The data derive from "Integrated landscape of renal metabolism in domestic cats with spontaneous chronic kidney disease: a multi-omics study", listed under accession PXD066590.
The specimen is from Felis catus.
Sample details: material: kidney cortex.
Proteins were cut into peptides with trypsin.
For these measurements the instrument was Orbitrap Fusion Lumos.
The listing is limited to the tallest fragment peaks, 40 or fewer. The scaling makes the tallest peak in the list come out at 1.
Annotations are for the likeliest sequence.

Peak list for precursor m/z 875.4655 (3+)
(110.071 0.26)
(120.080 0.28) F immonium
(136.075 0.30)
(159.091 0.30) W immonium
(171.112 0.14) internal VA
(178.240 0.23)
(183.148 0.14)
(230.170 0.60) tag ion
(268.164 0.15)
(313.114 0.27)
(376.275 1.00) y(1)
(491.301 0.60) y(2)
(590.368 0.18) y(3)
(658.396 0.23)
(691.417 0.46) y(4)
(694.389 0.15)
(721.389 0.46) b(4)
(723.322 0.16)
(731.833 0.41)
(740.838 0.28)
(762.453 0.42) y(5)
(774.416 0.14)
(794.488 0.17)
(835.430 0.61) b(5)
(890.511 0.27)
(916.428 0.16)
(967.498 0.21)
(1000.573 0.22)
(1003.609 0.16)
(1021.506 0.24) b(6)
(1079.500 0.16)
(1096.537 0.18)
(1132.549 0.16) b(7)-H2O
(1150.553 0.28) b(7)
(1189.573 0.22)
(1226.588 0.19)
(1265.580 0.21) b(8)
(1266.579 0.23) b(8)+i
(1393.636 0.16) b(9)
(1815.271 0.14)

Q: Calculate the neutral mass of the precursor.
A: Applying (m/z − 1.00728) × 3 yields 2623.375 Da.

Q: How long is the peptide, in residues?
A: Number of residues: 19.

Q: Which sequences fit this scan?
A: (tmt)-FC(cam)ALNWEDQSVAVLATVDK(tmt)
Estimated confidence: 99%
Next best: none in contention

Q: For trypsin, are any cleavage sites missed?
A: It has none.

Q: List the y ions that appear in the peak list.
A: y1, y2, y3, y4 and y5.

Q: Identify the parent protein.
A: Regucalcin (RGN, A0ABI7W8U4), residues 163 to 181.

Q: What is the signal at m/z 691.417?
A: mz=691.417; ion=y(4); description=the last 4 residues (TVDK), charge 1+